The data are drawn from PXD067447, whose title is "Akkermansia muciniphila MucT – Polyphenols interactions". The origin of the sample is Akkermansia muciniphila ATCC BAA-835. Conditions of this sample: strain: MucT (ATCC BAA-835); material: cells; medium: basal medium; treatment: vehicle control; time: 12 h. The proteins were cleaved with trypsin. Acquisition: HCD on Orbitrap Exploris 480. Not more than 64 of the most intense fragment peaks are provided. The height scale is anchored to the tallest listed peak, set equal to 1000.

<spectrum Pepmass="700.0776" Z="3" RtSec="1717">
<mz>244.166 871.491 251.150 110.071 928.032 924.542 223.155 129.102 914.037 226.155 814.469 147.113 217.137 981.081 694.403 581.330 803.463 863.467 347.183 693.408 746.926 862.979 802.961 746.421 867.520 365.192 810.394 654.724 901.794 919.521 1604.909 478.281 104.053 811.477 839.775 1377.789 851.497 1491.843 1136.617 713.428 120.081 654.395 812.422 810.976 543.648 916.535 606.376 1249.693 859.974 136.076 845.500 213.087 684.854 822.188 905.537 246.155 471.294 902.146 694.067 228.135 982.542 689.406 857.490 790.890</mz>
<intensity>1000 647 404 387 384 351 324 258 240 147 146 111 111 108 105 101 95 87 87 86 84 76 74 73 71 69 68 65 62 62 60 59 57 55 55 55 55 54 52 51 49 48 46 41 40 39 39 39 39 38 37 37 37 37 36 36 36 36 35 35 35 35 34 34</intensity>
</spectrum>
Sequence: HLNLKLQLRPGDLENIPK
Reliability: 0.99
Modifications: none; Matched intensity: 73%; Precursor neutral mass: 2097.211 Da; Stretches of unproven order: L6-D12, L13-E14
Ion assignments: 110.071 immonium H, 129.102 y1-H2O, 147.113 y1, 223.155 a2, 226.155 y2-H2O, 228.135 int(LN), 244.166 y2, 251.150 b2, 347.183 b3-H2O, 365.192 b3, 471.294 y4, 478.281 b4, 606.376 b5, 654.395 y17^3, 654.724 y17^3 M+1, 693.408 b12^2, 694.067 precursor-H2O^3, 694.403 precursor-NH3^3, 713.428 y6, 746.926 y13^2, 810.976 y14^2, 811.477 y14^2 M+1, 814.469 b14^2, 862.979 b15-NH3^2, 867.520 y15^2, 871.491 b15^2, 919.521 b16-NH3^2, 924.542 y16^2, 928.032 b16^2, 981.081 y17^2